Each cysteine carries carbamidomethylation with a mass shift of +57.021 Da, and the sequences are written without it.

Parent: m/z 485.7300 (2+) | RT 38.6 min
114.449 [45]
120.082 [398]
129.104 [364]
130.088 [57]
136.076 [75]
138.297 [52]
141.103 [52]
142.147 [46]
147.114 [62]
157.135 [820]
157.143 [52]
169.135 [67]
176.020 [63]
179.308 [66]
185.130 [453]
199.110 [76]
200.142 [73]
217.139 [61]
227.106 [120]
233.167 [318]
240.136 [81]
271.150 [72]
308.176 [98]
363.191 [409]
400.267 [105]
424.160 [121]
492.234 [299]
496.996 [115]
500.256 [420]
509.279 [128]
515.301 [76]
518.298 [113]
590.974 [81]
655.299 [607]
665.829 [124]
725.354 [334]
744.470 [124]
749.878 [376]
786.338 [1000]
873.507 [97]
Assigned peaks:
- y_1, 147.114
- y_3, 363.191
- y_4, 492.234
- y_5, 655.299
- y_6, 786.338
- b_2, 185.130
- y_1-18, 129.104
- y_1-17, 130.088
- a_2, 157.135
- int(MYE), 424.160
- immonium Y, 136.076
Plausible peptides:
  ALMYESEK [good, 90%]
Elemental formula: C42H67N9O15S
Explained intensity: 53%
Cleavages seen: 5 of 7
Protein: Synaptosomal-associated protein 29 (SNAP29, O95721)
Position in protein: 65-72

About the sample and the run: The sample is from Homo sapiens. Fragment ions were generated by HCD.